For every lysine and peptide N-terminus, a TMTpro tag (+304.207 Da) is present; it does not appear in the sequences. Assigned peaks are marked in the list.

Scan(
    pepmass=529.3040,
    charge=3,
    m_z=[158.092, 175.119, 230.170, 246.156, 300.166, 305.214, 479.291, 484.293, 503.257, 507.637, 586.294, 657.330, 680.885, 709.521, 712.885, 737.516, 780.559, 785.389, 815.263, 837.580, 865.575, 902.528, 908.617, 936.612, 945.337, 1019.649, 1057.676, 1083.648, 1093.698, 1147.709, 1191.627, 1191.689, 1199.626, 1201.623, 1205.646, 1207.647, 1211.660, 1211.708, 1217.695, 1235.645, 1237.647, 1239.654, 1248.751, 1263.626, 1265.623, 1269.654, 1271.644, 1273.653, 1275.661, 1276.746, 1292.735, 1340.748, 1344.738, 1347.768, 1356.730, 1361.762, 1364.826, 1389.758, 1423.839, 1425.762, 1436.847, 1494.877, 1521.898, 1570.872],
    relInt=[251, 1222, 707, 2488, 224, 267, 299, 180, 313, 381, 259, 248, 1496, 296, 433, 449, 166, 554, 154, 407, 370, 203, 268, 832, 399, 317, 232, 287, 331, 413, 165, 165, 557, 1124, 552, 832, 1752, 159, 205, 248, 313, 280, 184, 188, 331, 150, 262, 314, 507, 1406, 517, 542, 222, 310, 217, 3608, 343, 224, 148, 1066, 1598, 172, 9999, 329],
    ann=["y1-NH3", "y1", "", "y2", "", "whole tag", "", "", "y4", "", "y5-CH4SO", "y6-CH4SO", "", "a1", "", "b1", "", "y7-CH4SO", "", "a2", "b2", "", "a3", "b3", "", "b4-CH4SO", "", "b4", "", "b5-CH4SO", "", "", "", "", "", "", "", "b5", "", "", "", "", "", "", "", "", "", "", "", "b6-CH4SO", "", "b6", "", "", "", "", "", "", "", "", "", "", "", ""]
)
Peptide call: KQAM[Oxidation]QEAR (prob. 0.99)
Modifications: oxidation on M4
Formula: C54[13C]14H118N16[15N]4O20S
Calculated mass: 1584.8903 Da
Error: -0.1 ppm
Intensity explained: 26%
Protein: Single-pass membrane and coiled-coil domain-containing protein 4 (Smco4, Q9JIS3)
Protein positions: 20-27
Neutral mass: 1584.890 Da
Order not shown by the fragments: none

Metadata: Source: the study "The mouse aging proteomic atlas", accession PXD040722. The sample originates from Mus musculus. Recorded for this sample: strain: C57BL/6J; genotype: wild type; mixed in run: ages 6, 15, 24 and 30 months. Proteins were subjected to digestion with trypsin. The data come from Orbitrap Fusion Lumos.